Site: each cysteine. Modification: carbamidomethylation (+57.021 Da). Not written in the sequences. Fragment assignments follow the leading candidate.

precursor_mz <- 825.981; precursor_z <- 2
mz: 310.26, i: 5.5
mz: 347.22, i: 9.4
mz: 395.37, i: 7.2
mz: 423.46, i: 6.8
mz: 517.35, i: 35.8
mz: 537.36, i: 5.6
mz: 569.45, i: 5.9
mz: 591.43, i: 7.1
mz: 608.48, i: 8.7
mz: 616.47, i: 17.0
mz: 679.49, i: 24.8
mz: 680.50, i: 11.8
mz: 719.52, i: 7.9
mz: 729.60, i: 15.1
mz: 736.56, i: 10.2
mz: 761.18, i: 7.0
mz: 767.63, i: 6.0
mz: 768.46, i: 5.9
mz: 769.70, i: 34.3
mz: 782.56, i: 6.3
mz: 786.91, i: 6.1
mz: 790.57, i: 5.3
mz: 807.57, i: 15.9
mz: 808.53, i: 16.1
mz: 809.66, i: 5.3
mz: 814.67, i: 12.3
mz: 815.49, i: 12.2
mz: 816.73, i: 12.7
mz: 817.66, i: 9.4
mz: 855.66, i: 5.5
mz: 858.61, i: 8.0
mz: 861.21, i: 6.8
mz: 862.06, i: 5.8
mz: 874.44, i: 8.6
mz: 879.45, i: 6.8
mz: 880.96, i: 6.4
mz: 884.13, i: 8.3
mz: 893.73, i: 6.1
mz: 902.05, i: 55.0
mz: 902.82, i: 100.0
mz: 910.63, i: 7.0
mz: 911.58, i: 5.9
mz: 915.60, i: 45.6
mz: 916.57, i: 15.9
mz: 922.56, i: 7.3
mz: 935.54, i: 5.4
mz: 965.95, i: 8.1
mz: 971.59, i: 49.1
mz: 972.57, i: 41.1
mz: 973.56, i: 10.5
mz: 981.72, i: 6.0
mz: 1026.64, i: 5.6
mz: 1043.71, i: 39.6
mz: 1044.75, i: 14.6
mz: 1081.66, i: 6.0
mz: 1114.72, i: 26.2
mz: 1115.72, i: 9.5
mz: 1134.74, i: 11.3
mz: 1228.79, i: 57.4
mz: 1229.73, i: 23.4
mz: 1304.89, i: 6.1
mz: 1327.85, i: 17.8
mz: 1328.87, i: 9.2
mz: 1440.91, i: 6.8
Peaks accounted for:
347.22 y3
395.37 a4
423.46 b4
517.35 y5
537.36 b5
591.43 b6-17
608.48 b6
616.47 y6
719.52 b7-17
729.60 y7
736.56 b7
769.70 y15^2
858.61 y8
915.60 y9
916.57 y9 iso1
922.56 b9
1026.64 y10-17
1043.71 y10
1044.75 y10 iso1
1114.72 y11
1115.72 y11 iso1
1134.74 b11
1228.79 y12
1229.73 y12 iso1
1304.89 b13
1327.85 y13
1328.87 y13 iso1
1440.91 y14
Top hit: LPLVNAQGELVGLATR
Certainty: high
Mods: none
Formula: C73H127N21O22
Calculated mass: 1649.9465 Da
Explained intensity: 48%
Observed mass: 1649.947 Da

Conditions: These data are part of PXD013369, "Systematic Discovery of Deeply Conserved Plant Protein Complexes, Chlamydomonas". Sample species: Chlamydomonas reinhardtii. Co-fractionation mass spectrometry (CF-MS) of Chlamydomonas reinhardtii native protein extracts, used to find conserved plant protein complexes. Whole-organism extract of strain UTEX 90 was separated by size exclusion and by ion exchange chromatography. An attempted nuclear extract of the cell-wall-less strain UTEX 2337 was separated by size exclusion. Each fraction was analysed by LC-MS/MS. Recorded for this sample: run type: fraction series; strain: UTEX 2337 (cell wall-less); material: whole cells; extract: nuclear extract (CelLytic PN kit); method: size exclusion fractionation (BioSep-SEC-s4000), Orbitrap Fusion; fraction: 27. Digestion enzyme: trypsin. The fragment scans are low resolution (about ±0.5 m/z).